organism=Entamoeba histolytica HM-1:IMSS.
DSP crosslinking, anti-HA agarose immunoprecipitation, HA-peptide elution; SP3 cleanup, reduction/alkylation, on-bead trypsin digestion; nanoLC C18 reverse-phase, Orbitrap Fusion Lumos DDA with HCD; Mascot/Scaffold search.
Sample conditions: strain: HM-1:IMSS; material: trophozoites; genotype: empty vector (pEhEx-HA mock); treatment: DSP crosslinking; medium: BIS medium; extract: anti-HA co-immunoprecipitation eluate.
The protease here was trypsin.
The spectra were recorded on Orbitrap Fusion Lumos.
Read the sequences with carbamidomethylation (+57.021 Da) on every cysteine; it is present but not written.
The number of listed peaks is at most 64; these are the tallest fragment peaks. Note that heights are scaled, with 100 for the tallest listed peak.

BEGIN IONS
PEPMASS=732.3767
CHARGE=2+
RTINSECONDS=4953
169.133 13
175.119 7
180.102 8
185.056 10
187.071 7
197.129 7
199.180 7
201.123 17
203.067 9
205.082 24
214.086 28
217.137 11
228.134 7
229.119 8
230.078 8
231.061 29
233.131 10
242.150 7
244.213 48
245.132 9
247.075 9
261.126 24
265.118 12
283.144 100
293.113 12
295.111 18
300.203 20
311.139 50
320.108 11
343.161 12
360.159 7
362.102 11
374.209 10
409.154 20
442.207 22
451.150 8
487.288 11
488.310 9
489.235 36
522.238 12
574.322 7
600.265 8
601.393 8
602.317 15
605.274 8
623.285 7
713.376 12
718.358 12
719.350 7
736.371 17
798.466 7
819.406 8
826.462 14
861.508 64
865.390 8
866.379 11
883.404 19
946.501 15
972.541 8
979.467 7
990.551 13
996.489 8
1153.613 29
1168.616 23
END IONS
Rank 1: YFYEPYLDILK
Conf.: high, 99%
Calculated mass: 1462.7384 Da
Precursor error: +0.3 ppm
Cleavages seen: 5 of 10
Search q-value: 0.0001
Protein match: TLDc domain-containing protein (EHI_130740, C4LXF2)
Taxon: Entamoeba histolytica
Observed mass: 1462.739 Da
Peak identities:
- y4, 488.310
- y5, 601.393
- y7, 861.508
- y8, 990.551
- y9, 1153.613
- b2, 311.139
- y8-18, 972.541
- a2, 283.144
- internal PYL, 374.209
- internal PYLD, 489.235
- internal PYLDI, 602.317